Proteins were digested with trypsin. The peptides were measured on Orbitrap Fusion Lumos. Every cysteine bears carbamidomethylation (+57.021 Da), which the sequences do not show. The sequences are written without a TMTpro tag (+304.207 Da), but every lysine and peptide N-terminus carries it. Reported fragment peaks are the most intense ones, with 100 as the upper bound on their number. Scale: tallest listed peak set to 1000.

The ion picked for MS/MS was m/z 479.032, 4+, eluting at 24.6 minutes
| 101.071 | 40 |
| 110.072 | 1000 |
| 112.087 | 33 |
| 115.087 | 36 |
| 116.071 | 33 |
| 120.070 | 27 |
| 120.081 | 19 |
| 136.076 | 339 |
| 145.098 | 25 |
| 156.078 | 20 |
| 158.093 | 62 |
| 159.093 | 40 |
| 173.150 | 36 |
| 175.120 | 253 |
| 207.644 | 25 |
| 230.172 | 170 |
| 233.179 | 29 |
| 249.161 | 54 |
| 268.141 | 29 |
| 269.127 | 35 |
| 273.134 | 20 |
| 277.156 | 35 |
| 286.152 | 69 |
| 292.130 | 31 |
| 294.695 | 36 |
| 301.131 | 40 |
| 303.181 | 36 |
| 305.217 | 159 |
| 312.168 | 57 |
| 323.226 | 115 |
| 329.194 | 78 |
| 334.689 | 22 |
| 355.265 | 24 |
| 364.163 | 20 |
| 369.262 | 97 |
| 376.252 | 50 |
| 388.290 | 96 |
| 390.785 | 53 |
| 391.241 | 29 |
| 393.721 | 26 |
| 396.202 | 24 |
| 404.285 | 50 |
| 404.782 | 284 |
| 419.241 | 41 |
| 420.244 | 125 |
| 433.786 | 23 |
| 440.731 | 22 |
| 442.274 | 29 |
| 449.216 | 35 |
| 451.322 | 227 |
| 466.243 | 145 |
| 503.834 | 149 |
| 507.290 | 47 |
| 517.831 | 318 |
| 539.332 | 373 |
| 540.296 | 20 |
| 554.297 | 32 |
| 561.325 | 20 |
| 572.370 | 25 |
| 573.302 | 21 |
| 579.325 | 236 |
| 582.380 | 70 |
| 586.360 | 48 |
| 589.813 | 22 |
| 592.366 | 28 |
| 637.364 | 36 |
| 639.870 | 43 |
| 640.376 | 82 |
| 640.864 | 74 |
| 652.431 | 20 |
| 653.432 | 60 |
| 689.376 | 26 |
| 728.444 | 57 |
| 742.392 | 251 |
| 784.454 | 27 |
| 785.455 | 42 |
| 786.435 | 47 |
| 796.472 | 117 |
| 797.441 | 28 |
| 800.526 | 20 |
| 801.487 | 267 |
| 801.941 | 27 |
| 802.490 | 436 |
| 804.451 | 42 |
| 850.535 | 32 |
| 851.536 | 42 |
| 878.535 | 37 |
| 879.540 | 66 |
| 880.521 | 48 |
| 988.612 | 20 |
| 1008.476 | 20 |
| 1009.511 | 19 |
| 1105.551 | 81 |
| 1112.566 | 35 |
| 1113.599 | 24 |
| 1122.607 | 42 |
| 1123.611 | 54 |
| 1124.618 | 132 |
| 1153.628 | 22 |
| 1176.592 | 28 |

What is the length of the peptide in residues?
A total of 10 residues.

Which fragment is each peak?
175.120,y1+
303.181,y2+
466.243,y3+
579.325,y4+
742.392,y5+
1008.476,y7+
1105.551,y8+
1176.592,y9+
369.262,b1++
404.782,b2++
517.831,b4++
586.360,b5++
391.241,b5+++
158.093,y1-NH3+
286.152,y2-NH3+
449.216,y3-NH3+
797.441,b8-NH3++
249.161,internal YL-CO
273.134,internal HY-CO
277.156,internal YL
292.130,internal YQ
301.131,internal HY
364.163,internal PEH
101.071,immonium Q
110.072,immonium H
112.087,immonium R-NH3
136.076,immonium Y
305.217,tag ion

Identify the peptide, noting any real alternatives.
KAPEHYLYQR
Conf.: 99%
Other candidates: none

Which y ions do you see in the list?
y1, y2, y3, y4, y5, y7, y8 and y9.